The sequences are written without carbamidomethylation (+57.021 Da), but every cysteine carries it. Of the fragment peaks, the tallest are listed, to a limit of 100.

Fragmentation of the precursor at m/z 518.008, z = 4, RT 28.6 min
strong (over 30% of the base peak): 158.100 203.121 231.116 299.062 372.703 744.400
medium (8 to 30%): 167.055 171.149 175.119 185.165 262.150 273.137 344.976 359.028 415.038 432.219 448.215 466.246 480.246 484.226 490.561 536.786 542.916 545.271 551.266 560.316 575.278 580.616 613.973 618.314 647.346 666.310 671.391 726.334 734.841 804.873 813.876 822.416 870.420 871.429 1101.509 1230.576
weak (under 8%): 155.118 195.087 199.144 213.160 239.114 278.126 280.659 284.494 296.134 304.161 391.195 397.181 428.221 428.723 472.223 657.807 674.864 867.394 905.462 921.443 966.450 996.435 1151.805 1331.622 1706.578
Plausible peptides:
- MVVLGTHTEGGNEPSKQER [0.99]
Mods: none
Formula: C85H141N27O31S
Calculated mass: 2068.0008 Da
Intensity explained: 56%
Cleavages seen: 13 of 18
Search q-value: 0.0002
Taxon: Salmo salar
Observed mass: 2068.003 Da
Specificity: one end was not made by the enzyme
Order not fixed by the main ion series: M1-V2, G5-T6, G10-E13
Annotated peaks:
y1+ 175.12
y2+ 304.16
y3+ 432.22
y4+ 560.32
y4++ 280.66
y5+ 647.35
y6+ 744.40
y6++ 372.70
y10++ 551.27
y11+ 1230.58
y12+ 1331.62
y12++ 666.31
y13++ 734.84
y15++ 813.88
y15+++ 542.92
y16++ 870.42
y16+++ 580.62
b2+ 231.12
y7-H2O++ 428.22
y12-NH3++ 657.81
y13-NH3++ 726.33
y15-H2O++ 804.87
a2+ 203.12
internal VV-CO 171.15
internal VL-CO 185.17
internal VV 199.14
internal VL 213.16
internal TH 239.11
internal GTH-H2O 278.13
internal GTH 296.13
internal GTHT 397.18
y7-H2O++ isotope 428.72

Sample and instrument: The sample was obtained from Salmo salar. Experimental condition: material: blood plasma. Cleaved with trypsin. Tandem mass spectra were obtained on Q Exactive.